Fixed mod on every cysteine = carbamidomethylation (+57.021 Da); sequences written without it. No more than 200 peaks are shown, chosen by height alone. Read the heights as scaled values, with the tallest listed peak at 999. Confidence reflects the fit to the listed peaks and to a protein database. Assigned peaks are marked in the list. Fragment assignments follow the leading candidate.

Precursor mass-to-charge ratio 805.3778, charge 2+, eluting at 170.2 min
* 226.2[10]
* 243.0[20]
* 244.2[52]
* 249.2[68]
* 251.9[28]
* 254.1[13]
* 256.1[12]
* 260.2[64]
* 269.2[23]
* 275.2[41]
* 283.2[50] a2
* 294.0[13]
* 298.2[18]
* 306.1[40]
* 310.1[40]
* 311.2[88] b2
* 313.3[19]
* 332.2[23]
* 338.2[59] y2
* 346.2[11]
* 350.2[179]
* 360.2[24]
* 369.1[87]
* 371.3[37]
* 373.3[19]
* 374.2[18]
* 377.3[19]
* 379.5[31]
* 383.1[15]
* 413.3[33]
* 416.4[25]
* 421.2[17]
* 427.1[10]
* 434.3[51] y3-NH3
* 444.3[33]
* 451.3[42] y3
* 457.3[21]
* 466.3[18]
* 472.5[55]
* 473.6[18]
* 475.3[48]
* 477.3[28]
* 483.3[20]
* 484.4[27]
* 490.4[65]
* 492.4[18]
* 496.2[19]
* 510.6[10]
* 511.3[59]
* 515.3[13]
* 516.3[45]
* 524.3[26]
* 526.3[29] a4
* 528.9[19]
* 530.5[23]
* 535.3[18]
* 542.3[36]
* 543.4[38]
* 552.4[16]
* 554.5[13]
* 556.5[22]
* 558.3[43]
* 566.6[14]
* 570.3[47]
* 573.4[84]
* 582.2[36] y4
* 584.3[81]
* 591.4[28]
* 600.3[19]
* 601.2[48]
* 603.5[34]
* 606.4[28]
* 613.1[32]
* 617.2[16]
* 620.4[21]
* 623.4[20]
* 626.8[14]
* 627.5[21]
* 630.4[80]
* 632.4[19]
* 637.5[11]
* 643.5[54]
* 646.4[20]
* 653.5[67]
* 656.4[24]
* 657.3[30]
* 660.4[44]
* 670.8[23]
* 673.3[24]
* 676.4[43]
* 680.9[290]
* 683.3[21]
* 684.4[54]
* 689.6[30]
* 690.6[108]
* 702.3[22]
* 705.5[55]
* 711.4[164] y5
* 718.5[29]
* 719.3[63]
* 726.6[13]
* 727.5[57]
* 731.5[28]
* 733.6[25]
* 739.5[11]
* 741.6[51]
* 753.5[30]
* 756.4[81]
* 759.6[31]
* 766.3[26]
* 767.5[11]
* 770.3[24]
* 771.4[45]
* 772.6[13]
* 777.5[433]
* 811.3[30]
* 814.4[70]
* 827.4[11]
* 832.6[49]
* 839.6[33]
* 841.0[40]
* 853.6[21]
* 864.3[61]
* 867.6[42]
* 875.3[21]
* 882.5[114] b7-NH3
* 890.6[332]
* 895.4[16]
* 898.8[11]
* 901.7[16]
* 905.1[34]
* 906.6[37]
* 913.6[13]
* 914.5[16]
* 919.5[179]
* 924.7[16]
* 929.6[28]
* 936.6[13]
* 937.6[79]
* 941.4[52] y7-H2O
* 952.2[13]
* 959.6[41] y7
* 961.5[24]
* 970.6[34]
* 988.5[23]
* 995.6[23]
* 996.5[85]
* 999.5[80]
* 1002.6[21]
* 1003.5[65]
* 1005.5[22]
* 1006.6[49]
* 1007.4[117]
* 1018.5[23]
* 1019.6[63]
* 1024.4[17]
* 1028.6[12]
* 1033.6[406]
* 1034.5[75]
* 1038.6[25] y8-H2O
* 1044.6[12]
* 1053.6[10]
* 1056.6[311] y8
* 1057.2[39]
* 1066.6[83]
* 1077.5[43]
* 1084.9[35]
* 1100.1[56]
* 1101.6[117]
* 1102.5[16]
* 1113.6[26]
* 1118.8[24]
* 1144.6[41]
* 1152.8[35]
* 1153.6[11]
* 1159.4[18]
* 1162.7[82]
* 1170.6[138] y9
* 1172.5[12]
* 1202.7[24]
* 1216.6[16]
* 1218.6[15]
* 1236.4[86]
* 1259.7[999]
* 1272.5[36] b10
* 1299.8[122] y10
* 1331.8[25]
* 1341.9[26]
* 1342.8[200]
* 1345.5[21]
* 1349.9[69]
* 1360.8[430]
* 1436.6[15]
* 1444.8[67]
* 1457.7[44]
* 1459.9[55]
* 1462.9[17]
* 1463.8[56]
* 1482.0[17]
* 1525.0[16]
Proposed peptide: YFENPFTEMIYR (confidence 0.90)
Molecular formula: C76H104N16O21S | Calculated monoisotopic mass: 1608.7283 Da | Precursor error: +7.9 ppm | Explained intensity: 13% | Cleavages seen: 8 of 11 | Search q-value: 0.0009 | Observed mass: 1608.741 Da | Order not fixed by the main ion series: Y1-F2, F6-T7, Y11-R12

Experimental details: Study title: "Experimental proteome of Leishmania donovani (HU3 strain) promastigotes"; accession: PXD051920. Organism: Leishmania donovani. Recorded for this sample: strain: HU3; material: promastigote cells; time: mid-logarithmic growth phase; medium: RPMI with 10% fetal bovine serum and hemin. Proteins were cut into peptides with trypsin. Note that the instrument was LTQ Orbitrap Velos. Fragments were measured at unit resolution, so match them within 0.5 m/z.